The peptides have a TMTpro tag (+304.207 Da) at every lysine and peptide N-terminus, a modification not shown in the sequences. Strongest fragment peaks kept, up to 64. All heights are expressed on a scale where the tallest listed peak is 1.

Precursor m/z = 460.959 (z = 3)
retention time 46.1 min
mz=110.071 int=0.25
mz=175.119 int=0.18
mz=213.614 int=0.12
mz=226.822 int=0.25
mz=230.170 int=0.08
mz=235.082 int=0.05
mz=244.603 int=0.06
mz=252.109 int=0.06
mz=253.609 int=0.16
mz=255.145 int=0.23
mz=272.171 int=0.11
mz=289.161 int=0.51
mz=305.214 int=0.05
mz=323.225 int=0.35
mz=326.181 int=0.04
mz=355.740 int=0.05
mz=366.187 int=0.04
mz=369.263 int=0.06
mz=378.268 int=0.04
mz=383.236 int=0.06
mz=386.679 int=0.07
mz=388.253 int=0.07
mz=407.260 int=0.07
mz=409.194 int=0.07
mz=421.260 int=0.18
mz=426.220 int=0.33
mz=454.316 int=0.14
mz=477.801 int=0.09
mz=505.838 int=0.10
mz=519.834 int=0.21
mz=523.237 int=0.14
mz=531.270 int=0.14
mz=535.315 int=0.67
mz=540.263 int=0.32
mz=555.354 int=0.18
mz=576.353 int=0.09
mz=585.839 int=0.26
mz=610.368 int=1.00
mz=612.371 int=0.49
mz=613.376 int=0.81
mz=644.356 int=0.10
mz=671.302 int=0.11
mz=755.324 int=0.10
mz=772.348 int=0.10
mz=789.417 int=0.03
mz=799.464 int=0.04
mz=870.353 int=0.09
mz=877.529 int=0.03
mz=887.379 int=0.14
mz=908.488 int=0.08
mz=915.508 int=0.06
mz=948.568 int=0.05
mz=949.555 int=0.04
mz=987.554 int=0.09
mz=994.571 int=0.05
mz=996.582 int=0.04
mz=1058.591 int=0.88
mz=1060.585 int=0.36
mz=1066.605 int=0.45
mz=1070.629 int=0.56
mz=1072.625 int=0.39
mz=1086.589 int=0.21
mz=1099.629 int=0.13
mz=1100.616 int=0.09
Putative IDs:
* KLGMAPR 0.90
Mods: only the fixed ones | Chemical formula: C49[13C]14H111N13[15N]4O14S | Matched intensity: 12% | Backbone bonds with an ion: 6 of 6 | Precursor neutral mass: 1379.855 Da | Order not fixed by the main ion series: none
Assignments: 175.119 is y1, 255.145 is y2-NH3, 272.171 is y2, 305.214 is whole tag, 326.181 is y3-NH3, 369.263 is b1²⁺, 454.316 is b3²⁺, 519.834 is b4²⁺, 531.270 is y5, 555.354 is b5²⁺, 644.356 is y6

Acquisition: The digesting enzyme was trypsin. The peptides were measured on Orbitrap Fusion Lumos.